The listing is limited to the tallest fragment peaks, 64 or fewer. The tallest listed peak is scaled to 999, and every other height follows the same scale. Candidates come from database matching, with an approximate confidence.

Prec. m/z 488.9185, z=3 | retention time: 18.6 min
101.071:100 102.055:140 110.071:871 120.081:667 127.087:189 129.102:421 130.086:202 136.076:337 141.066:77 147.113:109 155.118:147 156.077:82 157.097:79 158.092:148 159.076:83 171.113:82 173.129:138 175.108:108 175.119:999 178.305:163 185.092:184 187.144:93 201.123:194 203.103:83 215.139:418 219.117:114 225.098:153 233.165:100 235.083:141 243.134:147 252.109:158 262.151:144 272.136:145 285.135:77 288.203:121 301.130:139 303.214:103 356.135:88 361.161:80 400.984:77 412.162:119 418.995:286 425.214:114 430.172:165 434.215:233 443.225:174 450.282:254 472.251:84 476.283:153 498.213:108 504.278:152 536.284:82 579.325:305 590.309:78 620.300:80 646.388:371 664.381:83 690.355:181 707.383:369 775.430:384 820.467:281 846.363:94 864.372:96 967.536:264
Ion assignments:
175.12 y1 +R
303.21 y2 +K
450.28 y3 +F
579.33 y4 +E
707.38 y5 +Q
820.47 y6 +L
967.54 y7 +F
498.21 b4
158.09 y1-17
690.36 y5-17
434.22 b4-64
219.12 a2
101.07 imm Q
102.06 imm E
110.07 imm H
120.08 imm F
Top candidate: M[Oxidation]VNHFLQEFKR - very strong
PTMs: oxidation on M1
Explained intensity: 41%
Measured neutral mass: 1463.734 Da
Residues whose order the peaks leave open: M1-H4

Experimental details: The sample was obtained from Scylla paramamosain. Digested with trypsin. Mass spectrometer: Orbitrap Fusion Lumos. Fragmentation method: HCD.